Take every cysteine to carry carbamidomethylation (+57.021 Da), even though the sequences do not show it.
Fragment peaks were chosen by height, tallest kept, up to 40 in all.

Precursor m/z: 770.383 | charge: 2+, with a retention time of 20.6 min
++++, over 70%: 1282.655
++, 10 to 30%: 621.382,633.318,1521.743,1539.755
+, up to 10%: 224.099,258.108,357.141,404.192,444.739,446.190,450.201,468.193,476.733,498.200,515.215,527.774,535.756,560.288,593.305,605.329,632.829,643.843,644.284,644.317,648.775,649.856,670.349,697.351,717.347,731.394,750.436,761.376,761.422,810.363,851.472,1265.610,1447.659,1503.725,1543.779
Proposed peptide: EQPNGYTEPVLHR 90%
Modifications: none
Theoretical neutral mass: 1538.7478 Da
Matched intensity: 66%
Backbone bonds with an ion: 4 of 12
Residues whose order the peaks leave open: E1-Q2, N4-Y6, T7-E8, P9-R13
Identified fragments: 258.108 b_2, 527.774 y_9-NH3^2, 593.305 y_10^2, 621.382 y_5, 632.829 y_11-H2O^2, 633.318 y_11-NH3^2, 697.351 y_12-NH3^2, 761.376 prec-H2O^2, 851.472 y_7, 1282.655 y_11, 1539.755 prec

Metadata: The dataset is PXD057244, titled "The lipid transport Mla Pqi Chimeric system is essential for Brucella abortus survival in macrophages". Sample organism: Brucella abortus. Sample conditions: material: cell lysate; extract: Strep-tag affinity pull-down of MpcA (MagStrep XT beads). The protease used was trypsin. Tandem mass spectra were obtained on timsTOF Pro.